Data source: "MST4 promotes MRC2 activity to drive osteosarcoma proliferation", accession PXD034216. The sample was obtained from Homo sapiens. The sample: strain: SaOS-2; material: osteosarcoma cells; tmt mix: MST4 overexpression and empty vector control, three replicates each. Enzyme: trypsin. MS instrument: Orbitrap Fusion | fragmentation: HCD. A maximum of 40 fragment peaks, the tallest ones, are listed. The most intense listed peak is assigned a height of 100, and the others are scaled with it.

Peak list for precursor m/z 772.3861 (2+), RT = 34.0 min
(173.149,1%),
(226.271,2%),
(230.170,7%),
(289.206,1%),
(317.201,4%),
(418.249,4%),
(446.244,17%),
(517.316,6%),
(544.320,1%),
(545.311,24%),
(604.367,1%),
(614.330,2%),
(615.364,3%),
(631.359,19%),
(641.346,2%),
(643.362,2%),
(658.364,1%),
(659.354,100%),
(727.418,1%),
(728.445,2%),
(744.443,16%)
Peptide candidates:
1. [TMT6plex]-DSC[Carbamidomethyl]FNSPMK[TMT6plex] [0.60]
Precursor neutral mass: 1542.758 Da
Identified fragments:
(173.149,1%) none,
(226.271,2%) none,
(230.170,7%) cleaved tag,
(289.206,1%) none,
(317.201,4%) a(1)+,
(418.249,4%) none,
(446.244,17%) none,
(517.316,6%) none,
(544.320,1%) none,
(545.311,24%) none,
(604.367,1%) y(3)+,
(614.330,2%) none,
(615.364,3%) none,
(631.359,19%) none,
(641.346,2%) none,
(643.362,2%) none,
(658.364,1%) none,
(659.354,100%) none,
(727.418,1%) none,
(728.445,2%) none,
(744.443,16%) none